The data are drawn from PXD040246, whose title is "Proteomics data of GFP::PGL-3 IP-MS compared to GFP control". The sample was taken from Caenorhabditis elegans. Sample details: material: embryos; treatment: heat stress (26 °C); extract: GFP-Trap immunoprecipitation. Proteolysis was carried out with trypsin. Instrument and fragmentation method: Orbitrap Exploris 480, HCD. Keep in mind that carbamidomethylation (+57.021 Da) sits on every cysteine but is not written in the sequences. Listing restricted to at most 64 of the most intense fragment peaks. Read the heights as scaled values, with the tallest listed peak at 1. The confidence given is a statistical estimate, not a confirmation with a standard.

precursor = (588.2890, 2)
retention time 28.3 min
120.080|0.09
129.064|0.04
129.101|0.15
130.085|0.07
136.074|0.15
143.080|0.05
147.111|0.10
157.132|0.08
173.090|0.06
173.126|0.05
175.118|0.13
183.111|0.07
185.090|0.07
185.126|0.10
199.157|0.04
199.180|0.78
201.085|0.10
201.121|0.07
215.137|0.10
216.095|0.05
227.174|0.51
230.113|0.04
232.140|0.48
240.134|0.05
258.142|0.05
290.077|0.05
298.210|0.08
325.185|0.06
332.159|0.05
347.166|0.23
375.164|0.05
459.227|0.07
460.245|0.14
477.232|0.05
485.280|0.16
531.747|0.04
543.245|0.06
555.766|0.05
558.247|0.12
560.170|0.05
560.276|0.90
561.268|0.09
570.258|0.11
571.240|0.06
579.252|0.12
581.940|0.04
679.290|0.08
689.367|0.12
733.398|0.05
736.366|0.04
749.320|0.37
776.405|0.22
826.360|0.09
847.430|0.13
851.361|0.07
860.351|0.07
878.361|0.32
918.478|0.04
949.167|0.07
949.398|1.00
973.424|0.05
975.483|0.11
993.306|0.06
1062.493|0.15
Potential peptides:
1. LLAECELN(deam)GR, high
Modifications: deamidation on N8
Chemical formula: C48H82N14O18S
Precursor mass error: -1.5 ppm
Share of listed intensity explained: 52%
Cleavages seen: 8 of 9
From protein: WW domain-containing protein (tcer-1, Q95PX7)
Protein positions: 547-556
Organism: Caenorhabditis elegans
Order taken from the database: C5-E6
Labelled peaks: 157.13: LA-CO internal, 173.09: AE-CO internal, 175.12: y1, 185.13: LA internal, 199.18: a2, 201.09: AE internal, 227.17: b2, 232.14: y2, 290.08: EC internal, 298.21: b3, 347.17: y3, 375.16: y6^2, 460.25: y4, 531.75: y9^2, 749.32: y6, 860.35: y7-H2O, 878.36: y7, 949.40: y8, 1062.49: y9